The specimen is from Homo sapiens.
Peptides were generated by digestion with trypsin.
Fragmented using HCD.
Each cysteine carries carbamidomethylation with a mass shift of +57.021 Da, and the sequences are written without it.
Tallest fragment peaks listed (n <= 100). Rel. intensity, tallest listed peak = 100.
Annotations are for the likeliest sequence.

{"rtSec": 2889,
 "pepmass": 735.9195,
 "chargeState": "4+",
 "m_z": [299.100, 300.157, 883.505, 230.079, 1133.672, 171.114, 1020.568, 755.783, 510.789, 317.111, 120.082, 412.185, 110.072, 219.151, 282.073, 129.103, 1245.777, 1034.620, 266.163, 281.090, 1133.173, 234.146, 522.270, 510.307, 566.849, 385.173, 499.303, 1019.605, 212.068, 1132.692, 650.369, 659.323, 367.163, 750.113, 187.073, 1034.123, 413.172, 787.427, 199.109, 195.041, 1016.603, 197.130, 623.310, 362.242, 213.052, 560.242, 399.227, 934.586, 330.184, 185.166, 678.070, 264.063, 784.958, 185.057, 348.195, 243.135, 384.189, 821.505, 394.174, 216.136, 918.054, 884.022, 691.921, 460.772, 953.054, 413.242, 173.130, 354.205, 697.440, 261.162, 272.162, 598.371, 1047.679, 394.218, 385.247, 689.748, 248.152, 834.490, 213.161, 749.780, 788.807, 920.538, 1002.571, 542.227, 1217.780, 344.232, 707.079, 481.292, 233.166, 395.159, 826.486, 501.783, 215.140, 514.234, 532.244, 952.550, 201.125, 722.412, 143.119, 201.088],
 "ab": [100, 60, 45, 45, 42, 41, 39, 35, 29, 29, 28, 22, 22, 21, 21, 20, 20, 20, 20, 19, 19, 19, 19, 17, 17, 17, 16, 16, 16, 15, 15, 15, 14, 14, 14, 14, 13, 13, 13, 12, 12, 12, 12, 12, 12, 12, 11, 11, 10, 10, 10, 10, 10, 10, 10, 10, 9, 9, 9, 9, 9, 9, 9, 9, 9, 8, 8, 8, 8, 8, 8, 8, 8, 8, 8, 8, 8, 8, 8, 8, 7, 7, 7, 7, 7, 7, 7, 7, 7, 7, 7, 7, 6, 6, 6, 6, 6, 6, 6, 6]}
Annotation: 234.146 -> y2 +SK, 362.242 -> y3 +K, 499.303 -> y4 +H, 598.371 -> y5 +V, 697.440 -> y6 +V, 826.486 -> y7 +E, 883.505 -> y8 +G, 1020.568 -> y9 +H, 510.789 -> y9 2+, 1034.123 -> y19 2+, 689.748 -> y19 3+, 1133.173 -> y21 2+ +PT, 755.783 -> y21 3+, 788.807 -> y22 3+ +V, 230.079 -> b2 +DN, 317.111 -> b3 +S, 129.103 -> y1-H2O, 216.136 -> y2-H2O, 344.232 -> y3-H2O, 481.292 -> y4-H2O, 501.783 -> y9-H2O 2+, 212.068 -> b2-H2O, 213.052 -> b2-NH3, 299.100 -> b3-H2O, 412.185 -> b4-H2O, 413.172 -> b4-NH3, 560.242 -> b5-NH3, 952.550 -> b18-NH3 2+, 171.114 -> int PT-CO, 173.130 -> int SL-CO, 185.166 -> int LV-CO, 187.073 -> int GE, 197.130 -> int VP, 199.109 -> int PT, 201.125 -> int SL, 213.161 -> int LV, 233.166 -> int LF-CO, 261.162 -> int LF, 266.163 -> int HK, 330.184 -> int SLF-H2O, 348.195 -> int SLF, 110.072 -> immonium H, 120.082 -> immonium F, 953.054 -> b18-NH3 2+ M+1, 1034.620 -> y19 2+ M+1, 1133.672 -> y21 2+ M+1
Peptide call: DNSLFVPTPVQRGALVLIHGEVVHKSK 99%
Modifications: none | Calculated mass: 2939.6345 Da | Precursor error: +4.9 ppm | Matched intensity: 57% | Protein match: Phytanoyl-CoA dioxygenase domain-containing protein 1 (PHYHD1, Q5SRE7) | Species: Homo sapiens | Measured neutral mass: 2939.649 Da | Order not fixed by the main ion series: D1-N2, L4-F5, P7-T8, P9-I18, S26-K27